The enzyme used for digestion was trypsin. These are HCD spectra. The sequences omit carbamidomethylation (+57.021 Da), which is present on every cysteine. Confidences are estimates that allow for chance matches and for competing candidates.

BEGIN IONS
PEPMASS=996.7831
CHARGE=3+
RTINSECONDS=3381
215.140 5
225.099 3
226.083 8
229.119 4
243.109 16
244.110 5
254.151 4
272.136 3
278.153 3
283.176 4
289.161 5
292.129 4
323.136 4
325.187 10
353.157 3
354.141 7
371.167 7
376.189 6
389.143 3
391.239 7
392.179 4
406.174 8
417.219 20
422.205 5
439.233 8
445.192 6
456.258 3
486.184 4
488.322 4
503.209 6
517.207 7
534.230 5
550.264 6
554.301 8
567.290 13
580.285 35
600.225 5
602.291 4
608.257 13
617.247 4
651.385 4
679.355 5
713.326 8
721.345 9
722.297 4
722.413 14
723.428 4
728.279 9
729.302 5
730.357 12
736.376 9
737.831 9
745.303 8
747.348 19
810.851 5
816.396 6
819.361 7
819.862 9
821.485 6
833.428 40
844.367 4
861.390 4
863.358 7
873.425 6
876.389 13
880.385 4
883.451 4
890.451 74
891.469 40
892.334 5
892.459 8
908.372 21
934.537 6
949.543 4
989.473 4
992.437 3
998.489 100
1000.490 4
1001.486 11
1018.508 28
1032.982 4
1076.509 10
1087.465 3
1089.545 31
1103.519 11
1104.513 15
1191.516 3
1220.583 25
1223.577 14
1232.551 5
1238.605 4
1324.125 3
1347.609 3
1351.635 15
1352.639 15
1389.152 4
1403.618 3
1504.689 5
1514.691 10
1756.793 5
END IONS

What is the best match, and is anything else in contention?
WGMQNQYPVQNQYMMAQGPGVYQNR, probability 99%

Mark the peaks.
243.109 int QN; 244.110 b(2); 254.151 int PGV; 272.136 y(2)-17; 289.161 y(2); 292.129 int QY; 325.187 int PVQ; 371.167 int QNQ; 406.174 int NQY; 417.219 y(3); 439.233 int PVQN; 486.184 b(4)-17; 503.209 b(4); 534.230 int QNQY; 567.290 int PVQNQ; 580.285 y(4); 600.225 b(5)-17; 602.291 y(11)-17(2+); 617.247 b(5); 679.355 y(5); 728.279 b(6)-17; 730.357 int PVQNQY; 736.376 y(6); 745.303 b(6); 816.396 y(7)-17; 833.428 y(7); 873.425 y(8)-17; 890.451 y(8); 908.372 b(7); 1001.486 y(9)-17; 1018.508 y(9); 1087.465 b(9)-17; 1089.545 y(10); 1220.583 y(11); 1232.551 b(10); 1351.635 y(12); 1352.639 y(12) 13C; 1514.691 y(13); 1756.793 y(15)

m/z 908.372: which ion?
It is b(7) at m/z 908.372: the first 7 residues (WGMQNQY), charge 1+.

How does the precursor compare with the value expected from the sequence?
Theoretical m/z 996.7828; mass error +0.3 ppm.

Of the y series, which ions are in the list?
y2, y3, y4, y5, y6, y7, y8, y9, y10, y11, y12, y13 and y15.